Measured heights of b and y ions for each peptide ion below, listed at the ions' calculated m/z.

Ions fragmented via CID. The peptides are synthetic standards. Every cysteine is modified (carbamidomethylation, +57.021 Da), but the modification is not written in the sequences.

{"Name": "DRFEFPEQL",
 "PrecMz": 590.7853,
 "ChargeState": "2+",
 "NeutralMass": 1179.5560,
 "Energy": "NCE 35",
 "MZ": [260.160, 272.135, 348.161, 389.203, 396.687, 419.204, 461.209, 486.256, 525.238, 533.272, 548.246, 633.324, 695.315, 762.367, 792.367, 909.435, 921.410, 1049.469],
 "h": [5, 1, 1, 1, 3, 4, 8, 77, 79, 1, 15, 13, 100, 1, 2, 2, 15, 6],
 "assignment": ["y2", "b2", "b5^2", "y3", "b6^2", "b3", "b7^2", "y4", "b8^2", "y8^2", "b4", "y5", "b5", "y6", "b6", "y7", "b7", "b8"]}

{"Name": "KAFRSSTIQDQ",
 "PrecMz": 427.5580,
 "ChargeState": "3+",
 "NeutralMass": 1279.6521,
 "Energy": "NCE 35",
 "MZ": [147.076, 174.108, 200.139, 252.158, 262.103, 295.674, 339.190, 347.208, 389.714, 390.162, 446.256, 467.733, 503.246, 503.309, 510.285, 541.267, 567.799, 576.786, 590.341, 604.294, 677.373, 691.326, 778.358, 778.421, 891.505, 934.459],
 "h": [8, 1, 1, 1, 26, 1, 1, 1, 6, 6, 32, 1, 1, 1, 100, 1, 66, 19, 1, 1, 1, 1, 1, 1, 1, 1],
 "assignment": ["y1", "b3^2", "b2", "b4^2", "y2", "b5^2", "b6^2", "b3", "b7^2", "y3", "b8^2", "y8^2", "y4", "b4", "b9^2", "y9^2", "b10^2", "y10^2", "b5", "y5", "b6", "y6", "y7", "b7", "b8", "y8"]}

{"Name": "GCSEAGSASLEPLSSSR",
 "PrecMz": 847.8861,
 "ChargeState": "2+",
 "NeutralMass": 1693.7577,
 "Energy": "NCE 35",
 "MZ": [262.151, 305.091, 349.183, 434.134, 436.215, 488.259, 505.171, 549.299, 562.193, 567.293, 631.323, 646.352, 649.225, 695.844, 720.262, 739.360, 775.394, 807.294, 819.375, 888.479, 920.378, 975.511, 1046.548, 1049.420, 1133.580, 1146.473, 1190.601, 1259.557, 1261.638, 1346.589, 1390.681, 1433.621, 1477.713, 1520.653],
 "h": [1, 1, 4, 1, 8, 1, 3, 1, 2, 1, 6, 100, 3, 1, 9, 6, 47, 5, 1, 19, 10, 46, 20, 29, 11, 1, 26, 5, 13, 3, 2, 1, 2, 1],
 "assignment": ["y2", "b3", "y3", "b4", "y4", "y9^2", "b5", "y5", "b6", "y11^2", "y13^2", "y6", "b7", "y14^2", "b8", "y15^2", "y7", "b9", "y16^2", "y8", "b10", "y9", "y10", "b11", "y11", "b12", "y12", "b13", "y13", "b14", "y14", "b15", "y15", "b16"]}

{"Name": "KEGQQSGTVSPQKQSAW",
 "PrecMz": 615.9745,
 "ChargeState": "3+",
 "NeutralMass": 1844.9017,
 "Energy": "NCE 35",
 "MZ": [205.097, 222.116, 258.145, 276.134, 286.145, 310.164, 315.166, 329.661, 358.172, 363.166, 374.193, 408.696, 422.719, 443.225, 458.230, 466.235, 491.225, 501.746, 515.769, 566.293, 571.283, 594.804, 619.320, 638.320, 658.315, 678.349, 702.349, 715.337, 742.379, 747.378, 766.379, 785.895, 794.889, 816.385, 844.431, 859.411, 915.453, 931.463, 1002.485, 1030.532, 1131.579, 1227.596, 1275.633],
 "h": [71, 1, 1, 15, 1, 1, 1, 1, 1, 5, 1, 3, 76, 4, 18, 35, 3, 52, 5, 1, 3, 4, 1, 2, 3, 15, 1, 2, 26, 3, 1, 100, 1, 7, 60, 3, 22, 25, 25, 2, 1, 1, 1],
 "assignment": ["y1", "b4^2", "b2", "y2", "b5^2", "y5^2", "b3", "b6^2", "b7^2", "y3", "y6^2", "b8^2", "y7^2", "b4", "b9^2", "y8^2", "y4", "b10^2", "y9^2", "y10^2", "b5", "y11^2", "y5", "y12^2", "b6", "b13^2", "y13^2", "b7", "b14^2", "y6", "y14^2", "b15^2", "y15^2", "b8", "y7", "y16^2", "b9", "y8", "b10", "y9", "y10", "b12", "y12"]}

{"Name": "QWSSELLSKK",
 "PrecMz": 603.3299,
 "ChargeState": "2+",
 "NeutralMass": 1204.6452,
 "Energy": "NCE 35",
 "MZ": [275.208, 315.145, 359.229, 362.240, 402.177, 402.745, 446.261, 475.324, 489.209, 530.277, 539.301, 588.408, 618.252, 717.451, 731.336, 804.483, 844.420, 891.515, 931.452, 1059.547, 1077.594],
 "h": [8, 19, 8, 30, 11, 11, 16, 82, 18, 27, 36, 34, 5, 12, 4, 21, 6, 100, 9, 44, 16],
 "assignment": ["y2", "b2", "y6^2", "y3", "b3", "y7^2", "y8^2", "y4", "b4", "b9^2", "y9^2", "y5", "b5", "y6", "b6", "y7", "b7", "y8", "b8", "b9", "y9"]}

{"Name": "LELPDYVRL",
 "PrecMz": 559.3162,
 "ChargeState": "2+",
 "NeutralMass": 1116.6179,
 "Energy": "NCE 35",
 "MZ": [243.134, 275.671, 288.203, 333.184, 356.218, 381.711, 387.271, 438.253, 453.271, 493.769, 502.774, 550.335, 568.298, 665.362, 731.361, 762.414, 830.429, 875.499, 986.531, 1004.541],
 "h": [49, 1, 3, 1, 26, 7, 3, 54, 1, 6, 1, 6, 1, 3, 1, 100, 2, 30, 1, 1],
 "assignment": ["b2", "y4^2", "y2", "y5^2", "b3", "y6^2", "y3", "y7^2", "b4", "b8^2", "y8^2", "y4", "b5", "y5", "b6", "y6", "b7", "y7", "b8", "y8"]}

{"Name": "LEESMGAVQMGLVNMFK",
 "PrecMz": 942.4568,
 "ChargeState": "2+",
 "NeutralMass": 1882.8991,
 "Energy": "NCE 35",
 "MZ": [294.181, 372.177, 425.222, 459.209, 470.243, 534.272, 539.265, 590.249, 619.325, 638.333, 647.271, 713.356, 718.308, 751.417, 756.872, 808.439, 817.376, 821.393, 885.915, 945.435, 1067.538, 1076.475, 1133.497, 1166.606, 1237.643, 1246.581, 1294.665, 1345.649, 1425.705, 1459.692, 1512.737, 1590.732, 1641.780, 1737.801],
 "h": [6, 6, 10, 5, 2, 1, 48, 5, 1, 29, 5, 3, 16, 16, 6, 76, 25, 15, 4, 1, 100, 28, 8, 66, 21, 16, 69, 30, 14, 10, 11, 11, 3, 9],
 "assignment": ["y2", "b3", "y3", "b4", "y8^2", "y9^2", "y4", "b5", "y11^2", "y5", "b6", "y13^2", "b7", "y6", "y14^2", "y7", "b8", "y15^2", "y16^2", "b9", "y9", "b10", "b11", "y10", "y11", "b12", "y12", "b13", "y13", "b14", "y14", "b15", "y15", "b16"]}

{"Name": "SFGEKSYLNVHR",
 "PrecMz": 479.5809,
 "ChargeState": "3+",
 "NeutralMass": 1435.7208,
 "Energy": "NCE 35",
 "MZ": [156.593, 175.119, 206.127, 235.108, 263.148, 275.137, 292.129, 312.178, 318.653, 319.690, 400.185, 411.246, 421.172, 444.738, 456.727, 508.785, 513.748, 525.289, 549.267, 563.282, 573.307, 601.817, 631.812, 636.299, 638.373, 675.352, 799.362, 801.437, 888.469, 912.446, 1016.564, 1026.489, 1125.557],
 "h": [1, 4, 1, 11, 4, 1, 1, 12, 1, 3, 1, 10, 2, 2, 2, 9, 3, 24, 1, 2, 5, 100, 4, 2, 3, 6, 8, 2, 3, 3, 1, 2, 1],
 "assignment": ["y2^2", "y1", "y3^2", "b2", "y4^2", "b5^2", "b3", "y2", "b6^2", "y5^2", "b7^2", "y3", "b4", "y7^2", "b8^2", "y8^2", "b9^2", "y4", "b5", "b10^2", "y9^2", "y10^2", "b11^2", "b6", "y5", "y11^2", "b7", "y6", "y7", "b8", "y8", "b9", "b10"]}

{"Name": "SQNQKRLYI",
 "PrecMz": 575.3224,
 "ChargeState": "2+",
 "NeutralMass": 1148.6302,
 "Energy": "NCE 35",
 "MZ": [216.098, 295.165, 330.141, 371.701, 408.249, 428.243, 458.199, 509.775, 564.350, 692.445, 742.395, 820.504, 855.480, 934.547, 1018.543],
 "h": [20, 19, 4, 16, 9, 27, 13, 100, 30, 19, 14, 12, 23, 24, 1],
 "assignment": ["b2", "y2", "b3", "b6^2", "y3", "b7^2", "b4", "b8^2", "y4", "y5", "b6", "y6", "b7", "y7", "b8"]}

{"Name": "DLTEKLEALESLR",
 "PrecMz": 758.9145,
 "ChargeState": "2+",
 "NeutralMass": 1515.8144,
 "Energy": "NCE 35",
 "MZ": [229.118, 288.203, 330.166, 375.235, 409.224, 415.219, 459.209, 504.278, 507.279, 529.814, 587.304, 594.335, 615.317, 617.362, 644.859, 688.399, 700.388, 701.401, 817.441, 829.430, 900.467, 930.525, 1013.551, 1058.620, 1142.594, 1187.663, 1229.626, 1288.711, 1342.710],
 "h": [2, 1, 4, 15, 1, 1, 5, 18, 1, 20, 4, 6, 1, 22, 38, 43, 22, 59, 82, 13, 7, 100, 7, 30, 6, 11, 1, 5, 2],
 "assignment": ["b2", "y2", "b3", "y3", "y7^2", "b7^2", "b4", "y4", "b9^2", "y9^2", "b5", "y10^2", "b11^2", "y5", "y11^2", "y6", "b6", "y12^2", "y7", "b7", "b8", "y8", "b9", "y9", "b10", "y10", "b11", "y11", "b12"]}

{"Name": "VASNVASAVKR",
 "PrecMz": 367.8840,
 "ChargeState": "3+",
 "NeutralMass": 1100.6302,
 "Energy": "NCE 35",
 "MZ": [152.111, 171.113, 175.119, 237.163, 258.145, 280.679, 303.214, 316.198, 365.732, 372.188, 402.282, 422.754, 464.267, 466.270, 471.256, 473.319, 501.788, 542.293, 560.352, 629.325, 631.389, 700.362, 730.457],
 "h": [1, 10, 1, 1, 1, 1, 1, 2, 1, 1, 1, 2, 1, 100, 1, 1, 39, 1, 1, 1, 1, 1, 1],
 "assignment": ["y2^2", "b2", "y1", "y4^2", "b3", "y5^2", "y2", "y6^2", "y7^2", "b4", "y3", "y8^2", "b10^2", "y9^2", "b5", "y4", "y10^2", "b6", "y5", "b7", "y6", "b8", "y7"]}

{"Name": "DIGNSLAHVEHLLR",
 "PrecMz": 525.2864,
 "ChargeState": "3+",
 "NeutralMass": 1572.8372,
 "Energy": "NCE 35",
 "MZ": [175.119, 201.147, 229.118, 269.677, 286.140, 288.203, 334.198, 383.732, 400.183, 401.287, 404.701, 454.235, 487.215, 518.757, 538.346, 544.322, 587.286, 587.838, 600.299, 643.828, 644.860, 673.370, 700.370, 729.912, 766.457, 808.395, 903.516, 907.463, 974.553, 1036.506, 1087.637, 1173.565, 1174.669],
 "h": [1, 43, 14, 1, 1, 1, 1, 1, 2, 2, 1, 1, 15, 1, 3, 4, 1, 12, 1, 1, 11, 100, 1, 1, 1, 1, 1, 1, 1, 1, 1, 1, 1],
 "assignment": ["y1", "y3^2", "b2", "y4^2", "b3", "y2", "y5^2", "y6^2", "b4", "y3", "b8^2", "b9^2", "b5", "b10^2", "y4", "y9^2", "b11^2", "y10^2", "b6", "b12^2", "y11^2", "y12^2", "b13^2", "y13^2", "y6", "b8", "y7", "b9", "y8", "b10", "y9", "b11", "y10"]}

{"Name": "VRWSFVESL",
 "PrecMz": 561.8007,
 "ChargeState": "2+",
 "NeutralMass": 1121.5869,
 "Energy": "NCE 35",
 "MZ": [219.134, 256.177, 265.148, 348.177, 388.216, 442.256, 447.245, 452.737, 496.253, 512.267, 529.288, 594.313, 676.357, 681.345, 775.425, 867.425, 904.468, 991.500, 1023.526],
 "h": [32, 5, 1, 15, 4, 4, 18, 11, 100, 2, 11, 5, 24, 2, 56, 9, 72, 15, 1],
 "assignment": ["y2", "b2", "b4^2", "y3", "b6^2", "b3", "y4", "b7^2", "b8^2", "y8^2", "b4", "y5", "b5", "y6", "b6", "y7", "b7", "b8", "y8"]}